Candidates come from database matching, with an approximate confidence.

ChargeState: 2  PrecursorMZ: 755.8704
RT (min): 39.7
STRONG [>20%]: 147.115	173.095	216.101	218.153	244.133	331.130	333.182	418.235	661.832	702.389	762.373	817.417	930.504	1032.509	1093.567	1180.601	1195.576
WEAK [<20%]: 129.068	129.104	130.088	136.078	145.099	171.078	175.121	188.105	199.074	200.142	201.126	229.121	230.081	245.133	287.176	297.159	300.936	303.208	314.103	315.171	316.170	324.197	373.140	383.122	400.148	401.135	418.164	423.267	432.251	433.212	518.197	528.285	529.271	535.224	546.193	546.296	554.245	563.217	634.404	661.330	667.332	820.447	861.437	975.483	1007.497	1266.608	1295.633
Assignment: TNDSYLDGVQN[Deamidated]GVK, 0.99
Modifications: deamidation on N11 | Formula: C63H99N17O26 | Precursor mass error: +20.9 ppm | Intensity explained: 50% | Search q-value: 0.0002 | Species: Brochothrix thermosphacta | Precursor neutral mass: 1509.726 Da | Residues the ladder does not order: T1-N2, G8-V9, G12-V13
Annotation: 129.104 -> y1-H2O+ | 130.088 -> y1-NH3+ | 136.078 -> Imm-Y | 147.115 -> y1+ | 188.105 -> a2+ | 199.074 -> b2-NH3+ | 201.126 -> int LD-CO | 216.101 -> b2+ | 229.121 -> int LD | 230.081 -> int ND | 303.208 -> y3+ | 314.103 -> b3-NH3+ | 331.130 -> b3+ | 400.148 -> b4-H2O+ | 401.135 -> b4-NH3+ | 418.164 -> b4+ | 418.235 -> y4+ | 529.271 -> y5-NH3+ | 546.296 -> y5+ | 563.217 -> b5-H2O+ | 702.389 -> y7+ | 817.417 -> y8+ | 930.504 -> y9+ | 1093.567 -> y10+ | 1180.601 -> y11+ | 1295.633 -> y12+

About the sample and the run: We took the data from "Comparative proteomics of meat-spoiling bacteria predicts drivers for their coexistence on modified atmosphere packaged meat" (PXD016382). Experimental condition: material: bacterial cells; medium: meat simulation medium; time: exponential growth phase. For digestion, trypsin was used. The spectra come from Q Exactive HF-X, and fragmentation was by HCD.